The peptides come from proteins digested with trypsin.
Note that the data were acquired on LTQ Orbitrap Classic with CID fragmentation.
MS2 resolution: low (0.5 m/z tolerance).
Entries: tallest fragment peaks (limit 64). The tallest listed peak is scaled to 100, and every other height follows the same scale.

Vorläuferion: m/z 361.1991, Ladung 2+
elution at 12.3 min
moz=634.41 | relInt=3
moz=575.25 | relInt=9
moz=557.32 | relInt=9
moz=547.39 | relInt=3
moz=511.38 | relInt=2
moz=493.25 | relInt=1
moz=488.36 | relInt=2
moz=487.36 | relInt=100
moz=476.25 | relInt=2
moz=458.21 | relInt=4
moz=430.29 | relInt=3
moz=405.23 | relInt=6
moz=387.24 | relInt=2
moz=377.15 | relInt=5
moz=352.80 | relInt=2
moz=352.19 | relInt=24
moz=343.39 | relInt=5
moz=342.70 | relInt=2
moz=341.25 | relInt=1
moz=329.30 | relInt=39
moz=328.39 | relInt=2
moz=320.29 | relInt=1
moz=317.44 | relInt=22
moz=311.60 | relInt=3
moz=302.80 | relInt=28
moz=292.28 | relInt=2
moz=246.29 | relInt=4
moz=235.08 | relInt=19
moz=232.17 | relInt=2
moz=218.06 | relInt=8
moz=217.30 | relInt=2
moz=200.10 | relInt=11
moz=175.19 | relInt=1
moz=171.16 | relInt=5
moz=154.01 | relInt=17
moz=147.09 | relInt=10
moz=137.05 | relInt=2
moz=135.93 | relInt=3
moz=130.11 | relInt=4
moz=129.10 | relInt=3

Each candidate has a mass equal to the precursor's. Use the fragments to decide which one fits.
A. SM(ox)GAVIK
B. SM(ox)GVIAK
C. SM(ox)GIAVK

Answer: C

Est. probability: 99%
Peak assignments:
y5 487.36
precursor-18^2 352.19
y3 or y6^2 317.44
b2 235.08
y1 147.09
b6 575.25
b6-18 557.32
b2-17 218.06
b4 405.23
y1-17 130.11
b5-18 458.21
y2 246.29
y6 634.41
y1-18 129.10
a6 547.39
y4 430.29
b5 476.25
y5 13C 488.36
b4-18 387.24